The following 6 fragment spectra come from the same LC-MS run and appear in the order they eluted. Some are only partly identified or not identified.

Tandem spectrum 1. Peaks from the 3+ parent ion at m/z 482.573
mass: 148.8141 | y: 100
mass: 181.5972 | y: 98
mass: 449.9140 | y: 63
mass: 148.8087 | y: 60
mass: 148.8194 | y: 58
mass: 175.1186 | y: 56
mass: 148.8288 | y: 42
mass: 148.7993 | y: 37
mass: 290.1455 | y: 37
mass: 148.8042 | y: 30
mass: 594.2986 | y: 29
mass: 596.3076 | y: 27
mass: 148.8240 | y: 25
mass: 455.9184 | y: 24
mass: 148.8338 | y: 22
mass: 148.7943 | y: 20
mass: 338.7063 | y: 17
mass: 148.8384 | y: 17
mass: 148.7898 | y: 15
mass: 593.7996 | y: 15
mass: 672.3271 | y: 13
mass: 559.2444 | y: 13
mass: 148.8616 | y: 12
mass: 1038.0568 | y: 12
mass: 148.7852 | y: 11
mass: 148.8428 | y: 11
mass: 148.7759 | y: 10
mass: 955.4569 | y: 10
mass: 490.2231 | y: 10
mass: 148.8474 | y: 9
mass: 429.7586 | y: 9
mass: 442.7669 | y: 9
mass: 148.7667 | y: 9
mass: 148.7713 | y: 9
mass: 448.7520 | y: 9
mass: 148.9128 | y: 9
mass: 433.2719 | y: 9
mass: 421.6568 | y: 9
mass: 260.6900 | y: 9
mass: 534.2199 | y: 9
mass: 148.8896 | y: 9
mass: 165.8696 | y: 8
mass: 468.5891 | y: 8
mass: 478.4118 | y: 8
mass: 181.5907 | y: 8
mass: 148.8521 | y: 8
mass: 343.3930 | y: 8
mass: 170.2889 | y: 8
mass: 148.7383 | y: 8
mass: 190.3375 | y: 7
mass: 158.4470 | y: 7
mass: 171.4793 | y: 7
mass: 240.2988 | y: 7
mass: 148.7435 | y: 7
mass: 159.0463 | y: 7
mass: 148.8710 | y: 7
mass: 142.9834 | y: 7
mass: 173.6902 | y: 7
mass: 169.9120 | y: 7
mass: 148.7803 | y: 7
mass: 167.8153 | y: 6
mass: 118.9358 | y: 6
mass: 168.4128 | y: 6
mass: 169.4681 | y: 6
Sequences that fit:
- [TMTpro]-AGSRLS[Phospho]AEDR, probability 99%
Modifications: a TMTpro tag on the N-terminus and phosphorylation on S6
Monoisotopic mass: 1444.6996 Da
Labelled peaks: precursor-H3PO4+++ 449.9140, y1 175.1186, y2 290.1455, b4++ 338.7063, y6-H3PO4 672.3271, y5-H3PO4 559.2444, y4 490.2231, b6-H3PO4++ 429.7586, b2 433.2719

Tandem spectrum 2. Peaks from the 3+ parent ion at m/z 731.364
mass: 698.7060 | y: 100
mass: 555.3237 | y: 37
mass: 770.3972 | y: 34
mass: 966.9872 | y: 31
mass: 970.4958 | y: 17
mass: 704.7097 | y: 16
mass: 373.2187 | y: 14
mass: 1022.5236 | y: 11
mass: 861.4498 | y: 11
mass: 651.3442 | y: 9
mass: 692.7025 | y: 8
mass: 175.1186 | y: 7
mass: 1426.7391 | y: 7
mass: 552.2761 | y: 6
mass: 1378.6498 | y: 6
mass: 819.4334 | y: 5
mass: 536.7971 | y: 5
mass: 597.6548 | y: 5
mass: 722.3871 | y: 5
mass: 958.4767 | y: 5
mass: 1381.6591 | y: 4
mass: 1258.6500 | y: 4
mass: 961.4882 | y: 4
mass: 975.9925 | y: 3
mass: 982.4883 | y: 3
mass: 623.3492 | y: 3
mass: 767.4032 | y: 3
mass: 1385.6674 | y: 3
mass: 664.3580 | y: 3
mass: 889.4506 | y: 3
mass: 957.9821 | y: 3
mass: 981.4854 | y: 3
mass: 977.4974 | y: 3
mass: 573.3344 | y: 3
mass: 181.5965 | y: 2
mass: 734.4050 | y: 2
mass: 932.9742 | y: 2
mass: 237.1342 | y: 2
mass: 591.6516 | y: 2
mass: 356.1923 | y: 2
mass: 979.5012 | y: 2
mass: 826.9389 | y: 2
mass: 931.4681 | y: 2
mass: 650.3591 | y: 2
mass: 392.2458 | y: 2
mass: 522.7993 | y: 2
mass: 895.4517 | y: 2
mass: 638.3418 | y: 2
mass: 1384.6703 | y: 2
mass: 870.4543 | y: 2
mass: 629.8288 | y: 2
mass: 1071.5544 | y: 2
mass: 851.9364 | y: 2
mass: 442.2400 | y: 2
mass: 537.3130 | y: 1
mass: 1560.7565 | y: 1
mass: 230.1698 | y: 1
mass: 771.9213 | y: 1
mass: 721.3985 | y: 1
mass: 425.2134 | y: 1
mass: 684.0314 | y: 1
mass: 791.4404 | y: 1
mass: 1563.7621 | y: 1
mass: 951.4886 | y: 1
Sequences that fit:
- [TMTpro]-SC[Carbamidomethyl]VPAPRPSAPDLS[Phospho]PTR, probability 99%
Modifications: a TMTpro tag on the N-terminus, carbamidomethylation on C2 and phosphorylation on S14
Monoisotopic mass: 2191.0781 Da
Labelled peaks: precursor-H3PO4+++ 698.7060, y5-H3PO4 555.3237, b12++ 770.3972, y3 373.2187, y10-H3PO4 1022.5236, b14-H3PO4++ 861.4498, b3 651.3442, y1 175.1186, b2 552.2761, b5 819.4334, b7++ 536.7971, y14-H3PO4++ 722.3871, a3 623.3492, y7-H3PO4 767.4032, b10++ 664.3580, y3-NH3 356.1923, b13++ 826.9389, b1 392.2458, y12-H3PO4++ 638.3418, y16-H3PO4++ 851.9364, y4-H3PO4 442.2400, y15-H3PO4++ 771.9213, a5 791.4404

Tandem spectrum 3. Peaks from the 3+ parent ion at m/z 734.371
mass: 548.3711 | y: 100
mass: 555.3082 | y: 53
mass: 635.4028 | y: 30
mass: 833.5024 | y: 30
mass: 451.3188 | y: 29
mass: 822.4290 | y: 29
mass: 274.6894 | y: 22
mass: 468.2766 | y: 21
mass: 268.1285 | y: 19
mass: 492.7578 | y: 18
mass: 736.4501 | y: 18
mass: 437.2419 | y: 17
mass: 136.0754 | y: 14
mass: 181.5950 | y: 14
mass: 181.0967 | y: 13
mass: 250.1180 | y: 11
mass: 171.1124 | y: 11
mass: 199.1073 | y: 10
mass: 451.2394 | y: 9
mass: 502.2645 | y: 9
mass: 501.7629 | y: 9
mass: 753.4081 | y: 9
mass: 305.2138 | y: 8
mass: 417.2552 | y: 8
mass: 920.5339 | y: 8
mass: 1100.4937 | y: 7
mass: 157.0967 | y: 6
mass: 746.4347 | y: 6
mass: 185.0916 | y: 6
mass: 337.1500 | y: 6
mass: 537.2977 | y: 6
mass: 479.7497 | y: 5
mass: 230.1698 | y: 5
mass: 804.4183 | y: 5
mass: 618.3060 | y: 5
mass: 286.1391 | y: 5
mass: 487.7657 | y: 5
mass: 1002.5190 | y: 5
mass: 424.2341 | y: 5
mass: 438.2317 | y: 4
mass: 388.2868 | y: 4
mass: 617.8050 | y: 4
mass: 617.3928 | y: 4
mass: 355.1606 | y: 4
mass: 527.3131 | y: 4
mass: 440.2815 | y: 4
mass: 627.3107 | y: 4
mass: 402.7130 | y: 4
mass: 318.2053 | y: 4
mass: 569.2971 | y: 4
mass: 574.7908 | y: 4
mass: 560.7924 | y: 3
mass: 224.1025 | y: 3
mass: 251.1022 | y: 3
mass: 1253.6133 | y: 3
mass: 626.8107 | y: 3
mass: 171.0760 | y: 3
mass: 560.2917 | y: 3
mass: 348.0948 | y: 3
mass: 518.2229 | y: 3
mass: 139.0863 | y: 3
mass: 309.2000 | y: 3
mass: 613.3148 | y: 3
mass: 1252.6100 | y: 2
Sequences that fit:
- [TMTpro]-YSPTS[Phospho]PTYSPTSPK[TMTpro], probability 98%
Modifications: a TMTpro tag on the N-terminus, phosphorylation on S5 and a TMTpro tag on K14
Monoisotopic mass: 2200.0950 Da
Labelled peaks: y2 548.3711, b2 555.3082, y3 635.4028, y5 833.5024, y1 451.3188, b5-H3PO4 822.4290, y2++ 274.6894, b1 468.2766, internal SPT-H2O 268.1285, y4 736.4501, Imm-Y 136.0754, internal PT-H2O 181.0967, internal PT-CO 171.1124, internal PT 199.1073, b4 753.4081, intact tag 305.2138, y5++ 417.2552, y6 920.5339, b7-H2O 1100.4937, internal SP-CO 157.0967, internal SP 185.0916, b2-H2O 537.2977, internal SPT 286.1391, y3-H2O 617.3928, a2 527.3131, a1 440.2815, y3++ 318.2053, internal YS 251.1022, y3-H2O++ 309.2000

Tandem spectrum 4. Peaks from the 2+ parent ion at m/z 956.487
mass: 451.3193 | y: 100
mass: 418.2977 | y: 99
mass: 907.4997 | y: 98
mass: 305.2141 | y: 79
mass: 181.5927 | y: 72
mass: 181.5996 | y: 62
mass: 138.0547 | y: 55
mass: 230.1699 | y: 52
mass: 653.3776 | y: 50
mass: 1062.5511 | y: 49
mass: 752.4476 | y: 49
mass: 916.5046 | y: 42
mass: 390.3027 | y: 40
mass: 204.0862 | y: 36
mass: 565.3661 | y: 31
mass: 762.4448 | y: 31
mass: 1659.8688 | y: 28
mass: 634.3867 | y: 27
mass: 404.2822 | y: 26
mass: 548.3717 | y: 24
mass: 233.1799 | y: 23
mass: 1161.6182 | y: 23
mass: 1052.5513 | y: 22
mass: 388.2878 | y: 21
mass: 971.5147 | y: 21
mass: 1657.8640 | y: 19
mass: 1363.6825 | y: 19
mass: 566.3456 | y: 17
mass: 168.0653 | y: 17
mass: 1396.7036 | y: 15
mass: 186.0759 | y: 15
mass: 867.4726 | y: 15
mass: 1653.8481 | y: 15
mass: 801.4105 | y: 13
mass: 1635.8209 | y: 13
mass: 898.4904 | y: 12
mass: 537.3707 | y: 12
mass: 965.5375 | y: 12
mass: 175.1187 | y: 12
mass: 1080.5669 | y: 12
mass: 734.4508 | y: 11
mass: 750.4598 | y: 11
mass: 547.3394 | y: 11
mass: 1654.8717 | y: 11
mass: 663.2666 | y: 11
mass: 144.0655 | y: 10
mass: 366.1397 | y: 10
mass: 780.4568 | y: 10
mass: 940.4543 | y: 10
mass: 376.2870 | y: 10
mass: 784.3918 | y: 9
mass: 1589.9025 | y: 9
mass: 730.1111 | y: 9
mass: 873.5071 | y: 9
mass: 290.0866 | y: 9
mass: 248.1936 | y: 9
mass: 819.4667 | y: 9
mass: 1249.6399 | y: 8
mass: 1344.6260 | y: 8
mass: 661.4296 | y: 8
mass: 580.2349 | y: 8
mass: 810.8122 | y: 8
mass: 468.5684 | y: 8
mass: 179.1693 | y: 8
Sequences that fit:
- [TMTpro]-LFS[Phospho]QGQDVSDK[TMTpro], probability 99%
Modifications: a TMTpro tag on the N-terminus, phosphorylation on S3 and a TMTpro tag on K11
Monoisotopic mass: 1910.9636 Da
Labelled peaks: y1 451.3193, b1 418.2977, precursor-H3PO4++ 907.4997, intact tag 305.2141, y3 653.3776, b7-H3PO4 1062.5511, y4 752.4476, a1 390.3027, b2 565.3661, b4-H3PO4 762.4448, b3-H3PO4 634.3867, b8-H3PO4 1161.6182, y7 1052.5513, b10-H3PO4 1363.6825, y2 566.3456, y10-H3PO4 1396.7036, y5 867.4726, a2 537.3707, b5-H3PO4 819.4667, y9-H3PO4 1249.6399

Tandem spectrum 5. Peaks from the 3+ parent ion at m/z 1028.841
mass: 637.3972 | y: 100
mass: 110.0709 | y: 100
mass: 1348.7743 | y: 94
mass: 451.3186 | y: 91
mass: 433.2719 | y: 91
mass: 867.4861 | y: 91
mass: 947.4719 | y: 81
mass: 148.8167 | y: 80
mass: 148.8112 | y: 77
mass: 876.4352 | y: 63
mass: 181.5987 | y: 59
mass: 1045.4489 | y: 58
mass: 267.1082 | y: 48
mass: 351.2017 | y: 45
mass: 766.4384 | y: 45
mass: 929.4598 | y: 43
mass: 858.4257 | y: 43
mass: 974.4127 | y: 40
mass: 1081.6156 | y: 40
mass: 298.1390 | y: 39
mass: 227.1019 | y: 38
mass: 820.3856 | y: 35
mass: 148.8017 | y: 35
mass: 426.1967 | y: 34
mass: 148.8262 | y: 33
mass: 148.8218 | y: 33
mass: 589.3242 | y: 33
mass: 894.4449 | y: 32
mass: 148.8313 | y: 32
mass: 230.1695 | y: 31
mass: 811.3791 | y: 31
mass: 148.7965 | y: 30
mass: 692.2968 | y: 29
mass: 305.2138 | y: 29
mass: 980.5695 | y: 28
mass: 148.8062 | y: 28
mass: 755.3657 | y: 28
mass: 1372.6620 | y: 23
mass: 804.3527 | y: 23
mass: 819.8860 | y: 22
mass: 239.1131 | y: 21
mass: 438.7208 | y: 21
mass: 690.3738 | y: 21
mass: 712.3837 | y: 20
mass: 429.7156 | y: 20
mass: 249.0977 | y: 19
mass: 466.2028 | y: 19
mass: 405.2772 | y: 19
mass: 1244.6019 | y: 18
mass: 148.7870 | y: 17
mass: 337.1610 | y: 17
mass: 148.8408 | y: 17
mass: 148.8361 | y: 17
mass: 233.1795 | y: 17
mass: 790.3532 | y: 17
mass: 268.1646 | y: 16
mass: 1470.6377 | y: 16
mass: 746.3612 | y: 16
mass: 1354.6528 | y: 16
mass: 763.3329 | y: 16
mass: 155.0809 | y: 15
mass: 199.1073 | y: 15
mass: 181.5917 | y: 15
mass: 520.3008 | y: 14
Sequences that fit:
- [TMTpro]-QSS[Phospho]TADAPEAQHEPGITITEWK[TMTpro], probability 75%
- [TMTpro]-QSST[Phospho]ADAPEAQHEPGITITEWK[TMTpro], probability 20%
The site of the modification is ambiguous.
Labelled peaks (top candidate): y2 637.3972, Imm-H 110.0709, y9 1348.7743, y1 451.3186, b1 433.2719, y4 867.4861, b7-H3PO4 947.4719, b6-H3PO4 876.4352, b7 1045.4489, internal HE 267.1082, y3 766.4384, b6 974.4127, y6 1081.6156, internal APE 298.1390, internal PE 227.1019, b13-H3PO4++ isotope 820.3856, internal PEAQ 426.1967, b3-H3PO4 589.3242, internal PEAQHE 692.2968, intact tag 305.2138, y5 980.5695, b12-H3PO4++ 755.3657, b11-H3PO4 1372.6620, b12++ 804.3527, b13-H3PO4++ 819.8860, internal HE-CO 239.1131, b4-H3PO4 690.3738, internal HE-H2O 249.0977, internal EAQH 466.2028, a1 405.2772, b10-H3PO4 1244.6019, internal AQH 337.1610, internal PGI 268.1646, b11 1470.6377, internal PG 155.0809, internal PE-CO 199.1073, b2 520.3008

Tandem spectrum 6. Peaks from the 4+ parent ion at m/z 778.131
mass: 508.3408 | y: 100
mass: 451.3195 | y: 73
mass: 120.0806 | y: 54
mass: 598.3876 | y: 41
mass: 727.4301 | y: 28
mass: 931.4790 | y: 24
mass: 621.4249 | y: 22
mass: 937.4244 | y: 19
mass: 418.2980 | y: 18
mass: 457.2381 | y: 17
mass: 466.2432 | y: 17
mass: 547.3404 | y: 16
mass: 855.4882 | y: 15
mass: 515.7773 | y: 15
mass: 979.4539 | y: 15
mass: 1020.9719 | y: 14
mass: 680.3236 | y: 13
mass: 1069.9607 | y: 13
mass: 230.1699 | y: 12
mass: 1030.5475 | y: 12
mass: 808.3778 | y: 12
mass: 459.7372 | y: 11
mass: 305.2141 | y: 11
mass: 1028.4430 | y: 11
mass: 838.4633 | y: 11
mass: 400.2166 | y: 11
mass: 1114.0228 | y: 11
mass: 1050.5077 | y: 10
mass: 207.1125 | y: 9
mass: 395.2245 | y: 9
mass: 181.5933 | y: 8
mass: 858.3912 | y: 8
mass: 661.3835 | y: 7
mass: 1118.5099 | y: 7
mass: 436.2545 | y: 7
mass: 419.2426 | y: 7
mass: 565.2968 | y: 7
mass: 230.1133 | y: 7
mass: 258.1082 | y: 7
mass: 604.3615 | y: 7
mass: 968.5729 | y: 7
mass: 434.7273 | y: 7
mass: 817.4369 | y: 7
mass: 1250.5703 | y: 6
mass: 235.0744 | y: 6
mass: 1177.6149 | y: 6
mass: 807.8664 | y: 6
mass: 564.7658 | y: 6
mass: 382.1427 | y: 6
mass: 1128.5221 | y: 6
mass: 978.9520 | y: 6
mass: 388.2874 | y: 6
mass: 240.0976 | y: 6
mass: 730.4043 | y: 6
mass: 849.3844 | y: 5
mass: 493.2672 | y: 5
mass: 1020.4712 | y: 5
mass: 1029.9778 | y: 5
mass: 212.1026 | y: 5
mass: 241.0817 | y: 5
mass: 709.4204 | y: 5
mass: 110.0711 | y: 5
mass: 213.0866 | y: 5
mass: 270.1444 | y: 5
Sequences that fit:
- [TMTpro]-MEDQELMS[Phospho]PEHTLETVSFLGK[TMTpro], probability 85%
- [TMTpro]-MEDQELMSPEHT[Phospho]LETVSFLGK[TMTpro], probability 5%
The site of the modification is ambiguous.
Modifications: a TMTpro tag on the N-terminus, phosphorylation on S8 and a TMTpro tag on K21
Monoisotopic mass: 3108.5046 Da
Labelled peaks (top candidate): y2 508.3408, y1 451.3195, Imm-F 120.0806, y3 621.4249, b5 937.4244, b3 680.3236, b15-NH3++ 1069.9607, b4 808.3778, intact tag 305.2141, b6 1050.5077, b1 436.2545, b2 565.2968, internal QE-CO 230.1133, internal QE 258.1082, b8-H3PO4 1250.5703, b14-H3PO4++ 978.9520, internal QE-H2O 240.0976, Imm-H 110.0711

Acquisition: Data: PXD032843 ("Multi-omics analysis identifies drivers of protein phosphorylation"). The material is from Mus musculus. Experimental condition: strain: Collaborative Cross strains (mixed in multiplex); material: heart; treatment: fasted 6 hours; extract: Fe-NTA phosphopeptide enrichment; multiplexed samples: male and female mice of 58 Collaborative Cross strains plus pooled reference. Protease: trypsin. Dissociation method: HCD.